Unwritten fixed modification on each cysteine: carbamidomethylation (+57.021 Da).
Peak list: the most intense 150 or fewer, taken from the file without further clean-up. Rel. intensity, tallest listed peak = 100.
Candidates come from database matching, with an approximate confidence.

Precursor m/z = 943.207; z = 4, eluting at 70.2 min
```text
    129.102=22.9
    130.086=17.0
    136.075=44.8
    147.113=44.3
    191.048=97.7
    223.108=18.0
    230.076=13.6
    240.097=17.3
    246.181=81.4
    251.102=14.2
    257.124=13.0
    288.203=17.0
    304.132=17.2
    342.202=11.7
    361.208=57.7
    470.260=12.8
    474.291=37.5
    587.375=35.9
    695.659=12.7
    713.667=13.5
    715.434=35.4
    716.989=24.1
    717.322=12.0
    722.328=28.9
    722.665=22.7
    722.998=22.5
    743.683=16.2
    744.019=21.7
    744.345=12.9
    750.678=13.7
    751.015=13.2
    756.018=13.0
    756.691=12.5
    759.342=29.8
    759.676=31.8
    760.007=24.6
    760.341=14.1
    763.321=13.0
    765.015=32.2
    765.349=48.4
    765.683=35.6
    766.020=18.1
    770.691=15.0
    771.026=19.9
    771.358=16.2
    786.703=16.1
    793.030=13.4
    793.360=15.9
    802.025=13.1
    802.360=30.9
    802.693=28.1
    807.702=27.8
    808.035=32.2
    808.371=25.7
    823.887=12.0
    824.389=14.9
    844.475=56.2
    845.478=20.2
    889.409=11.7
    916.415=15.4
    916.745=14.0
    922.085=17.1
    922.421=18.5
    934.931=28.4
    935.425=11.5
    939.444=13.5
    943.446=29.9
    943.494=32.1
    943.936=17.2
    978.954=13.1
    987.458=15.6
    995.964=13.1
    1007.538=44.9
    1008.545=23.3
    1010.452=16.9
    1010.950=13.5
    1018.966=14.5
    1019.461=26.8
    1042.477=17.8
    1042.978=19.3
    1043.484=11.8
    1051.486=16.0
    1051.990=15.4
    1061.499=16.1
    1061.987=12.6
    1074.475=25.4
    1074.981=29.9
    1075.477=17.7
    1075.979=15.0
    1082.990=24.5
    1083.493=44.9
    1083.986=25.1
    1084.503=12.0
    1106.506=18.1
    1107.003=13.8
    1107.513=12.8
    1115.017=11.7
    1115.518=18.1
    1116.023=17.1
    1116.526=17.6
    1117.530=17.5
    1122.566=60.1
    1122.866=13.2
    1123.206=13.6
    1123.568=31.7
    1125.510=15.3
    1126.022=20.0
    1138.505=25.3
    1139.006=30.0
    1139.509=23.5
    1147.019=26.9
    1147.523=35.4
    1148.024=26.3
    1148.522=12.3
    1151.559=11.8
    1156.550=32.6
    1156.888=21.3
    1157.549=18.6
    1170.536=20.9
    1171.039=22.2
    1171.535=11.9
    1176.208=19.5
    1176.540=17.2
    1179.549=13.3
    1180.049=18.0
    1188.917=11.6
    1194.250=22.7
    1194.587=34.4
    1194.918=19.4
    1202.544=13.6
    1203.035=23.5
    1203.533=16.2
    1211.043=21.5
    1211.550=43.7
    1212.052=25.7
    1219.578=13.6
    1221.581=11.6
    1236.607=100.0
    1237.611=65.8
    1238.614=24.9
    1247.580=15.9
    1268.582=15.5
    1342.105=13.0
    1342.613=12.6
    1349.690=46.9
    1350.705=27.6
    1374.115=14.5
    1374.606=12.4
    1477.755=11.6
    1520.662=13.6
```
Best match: [+43.0058]-M[+15.9949]LTDKEREMAEIRDQMQQQLNDYEQLLDVK
Estimated confidence: 0.98
Modifications: carbamylation on the N-terminus and oxidation on M1
Formula: C156H257N45O57S3
Theoretical neutral mass: 3768.7757 Da
Bonds covered: 17 of 29
Neutral mass: 3768.799 Da
Annotation: 129.10 (y(1)-H2O); 130.09 (y(1)-NH3); 136.08 (Imm-Y); 147.11 (y(1)); 191.05 (b(1)); 230.08 (ND internal); 246.18 (y(2)); 257.12 (QQ internal); 304.13 (b(2)); 342.20 (LLD internal); 361.21 (y(3)); 470.26 (QLLD internal); 474.29 (y(4)); 587.38 (y(5)); 715.43 (y(6)); 722.33 (b(17) 3+); 722.67 (b(17) 3+ iso1); 723.00 (b(17) 3+ iso2); 765.02 (b(18) 3+); 765.35 (b(18) 3+ iso1); 765.68 (b(18) 3+ iso2); 766.02 (b(18) 3+ iso3); 807.70 (b(19) 3+); 808.04 (b(19) 3+ iso1); 808.37 (b(19) 3+ iso2); 844.48 (y(7)); 845.48 (y(7) iso1); 889.41 (b(14) 2+); 916.42 (b(7)-NH3); 1007.54 (y(8)); 1008.55 (y(8) iso1); 1010.45 (b(16)-NH3 2+); 1010.95 (b(16)-NH3 2+ iso1); 1018.97 (b(16) 2+); 1019.46 (b(16) 2+ iso1); 1074.48 (b(17)-NH3 2+); 1074.98 (b(17)-NH3 2+ iso1); 1075.48 (b(17)-NH3 2+ iso2); 1075.98 (b(17)-NH3 2+ iso3); 1082.99 (b(17) 2+); 1083.49 (b(17) 2+ iso1); 1083.99 (b(17) 2+ iso2); 1122.57 (y(9)); 1123.57 (y(9) iso1); 1138.51 (b(18)-NH3 2+); 1139.01 (b(18)-NH3 2+ iso1); 1139.51 (b(18)-NH3 2+ iso2); 1147.02 (b(18) 2+); 1147.52 (b(18) 2+ iso1); 1148.02 (b(18) 2+ iso2); 1148.52 (b(18) 2+ iso3); 1202.54 (b(19)-NH3 2+); 1203.04 (b(19)-NH3 2+ iso1); 1203.53 (b(19)-NH3 2+ iso2); 1211.04 (b(19) 2+); 1211.55 (b(19) 2+ iso1); 1212.05 (b(19) 2+ iso2); 1219.58 (y(10)-NH3); 1236.61 (y(10)); 1237.61 (y(10) iso1); 1238.61 (y(10) iso2); 1349.69 (y(11)); 1350.71 (y(11) iso1); 1477.76 (y(12))

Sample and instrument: Origin (species): Homo sapiens. Sample conditions: clinical group: histologically normal; time: fetal; material: testis; extract: basic reversed-phase peptide fractionation; method: basic reversed-phase fractionation, LTQ Orbitrap Elite; fraction: 11. Proteins were cut into peptides with trypsin. Spectra were acquired by HCD fragmentation.